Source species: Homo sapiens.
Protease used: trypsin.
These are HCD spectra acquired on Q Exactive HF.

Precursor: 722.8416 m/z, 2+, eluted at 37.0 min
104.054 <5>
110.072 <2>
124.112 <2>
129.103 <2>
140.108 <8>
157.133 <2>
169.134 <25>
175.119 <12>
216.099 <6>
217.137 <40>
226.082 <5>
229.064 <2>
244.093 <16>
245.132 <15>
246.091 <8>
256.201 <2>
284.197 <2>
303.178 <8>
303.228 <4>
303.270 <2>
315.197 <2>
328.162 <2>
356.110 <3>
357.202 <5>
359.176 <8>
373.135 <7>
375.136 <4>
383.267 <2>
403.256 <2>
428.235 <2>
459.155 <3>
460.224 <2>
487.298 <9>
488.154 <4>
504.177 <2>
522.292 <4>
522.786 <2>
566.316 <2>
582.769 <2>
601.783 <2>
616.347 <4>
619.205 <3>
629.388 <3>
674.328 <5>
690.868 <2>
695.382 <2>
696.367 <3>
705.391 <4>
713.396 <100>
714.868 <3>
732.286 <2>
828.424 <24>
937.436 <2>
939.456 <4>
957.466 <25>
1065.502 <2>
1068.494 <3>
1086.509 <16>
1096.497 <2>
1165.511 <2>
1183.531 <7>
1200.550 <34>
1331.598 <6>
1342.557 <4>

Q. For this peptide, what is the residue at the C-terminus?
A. That is arginine (R).

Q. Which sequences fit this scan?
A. IMNEEDPEK(prop)QR, 0.90

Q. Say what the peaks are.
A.
immonium M	104.054
y1	175.119
int(NE-CO)	216.099
a2	217.137
int(NE-H2O)	226.082
int(NE)	244.093
b2	245.132
int(MN)	246.091
y2	303.178
y5(2+)	357.202
b3	359.176
int(NEE)	373.135
int(MNE)	375.136
y3	487.298
int(MNEE)	504.177
y4	616.347
y5-H2O	695.382
y5-NH3	696.367
y5	713.396
b6	732.286
y6	828.424
y7-H2O	939.456
y7	957.466
y8-H2O	1068.494
y8	1086.509
y9-NH3	1183.531
y9	1200.550
y10	1331.598